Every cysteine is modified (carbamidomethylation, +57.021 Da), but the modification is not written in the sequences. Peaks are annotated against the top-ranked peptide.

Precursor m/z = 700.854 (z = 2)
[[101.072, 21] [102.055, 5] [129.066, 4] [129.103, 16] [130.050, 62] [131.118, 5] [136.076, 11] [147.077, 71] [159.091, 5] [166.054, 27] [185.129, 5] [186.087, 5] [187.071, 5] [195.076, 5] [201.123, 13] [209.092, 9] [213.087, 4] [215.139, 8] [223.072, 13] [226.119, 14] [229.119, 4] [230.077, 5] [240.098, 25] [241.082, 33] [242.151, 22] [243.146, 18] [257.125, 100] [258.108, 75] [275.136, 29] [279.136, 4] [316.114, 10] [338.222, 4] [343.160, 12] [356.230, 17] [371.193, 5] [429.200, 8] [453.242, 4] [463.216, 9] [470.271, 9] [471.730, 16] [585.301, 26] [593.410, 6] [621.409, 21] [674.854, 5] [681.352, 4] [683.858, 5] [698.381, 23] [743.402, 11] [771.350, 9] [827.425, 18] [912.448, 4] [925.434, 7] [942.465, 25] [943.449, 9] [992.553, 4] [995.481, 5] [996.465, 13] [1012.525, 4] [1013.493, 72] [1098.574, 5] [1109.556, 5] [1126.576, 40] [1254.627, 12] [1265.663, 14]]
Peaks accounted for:
ion	m/z
imm. Q	101.072
imm. E	102.055
y1-H2O	129.066
y1-NH3	130.050
y1	147.077
int(AL)	185.129
int(DA)	187.071
int(DL-CO)	201.123
b2-NH3	226.119
int(DL)	229.119
int(ND)	230.077
int(LQ)	242.151
b2	243.146
y2-H2O	257.125
y2-NH3	258.108
y2	275.136
int(EDA)	316.114
b3-H2O	338.222
int(LND)	343.160
b3	356.230
y3-NH3	371.193
int(LEDA)	429.200
b4-NH3	453.242
b8-NH3²⁺	463.216
b4	470.271
b8²⁺	471.730
b5	585.301
b6-NH3	681.352
b6	698.381
b7	827.425
b8-NH3	925.434
b8	942.465
b9-H2O	995.481
b9-NH3	996.465
b9	1013.493
a10	1098.574
b10-NH3	1109.556
b10	1126.576
b11	1254.627
Top hit: NKLNDLEDALQQ
Conf.: 99%
Competing matches: nothing close
PTMs: none
Molecular formula: C58H97N17O23
Share of listed intensity explained: 75%
Bond coverage: 10 of 11
Species: Homo sapiens
Precursor neutral mass: 1399.693 Da
Cleavage: one end was not made by the enzyme
Order taken from the database: N1-K2

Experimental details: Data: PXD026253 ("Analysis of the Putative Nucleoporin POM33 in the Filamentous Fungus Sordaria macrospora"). Sample origin: Sordaria macrospora. Mycelium grown 3 d in liquid BMM; anti-TagRFP-T immunoprecipitation on Protein G Dynabeads; SDS-PAGE, lanes cut into 4 pieces, tryptic in-gel digestion, C18 StageTips; nanoLC C18 94 min gradient, Q Exactive HF, top10 HCD DDA; MaxQuant LFQ. Sample conditions: material: mycelium; medium: biomalt maize medium (BMM), liquid; time: 3 days growth; extract: anti-TagRFP-T pulldown, in-gel tryptic digest. Enzymatic digestion was performed using trypsin. The peptides were measured on Q Exactive HF. Where isotope peaks gave a fragment's charge, it was converted to its singly charged m/z.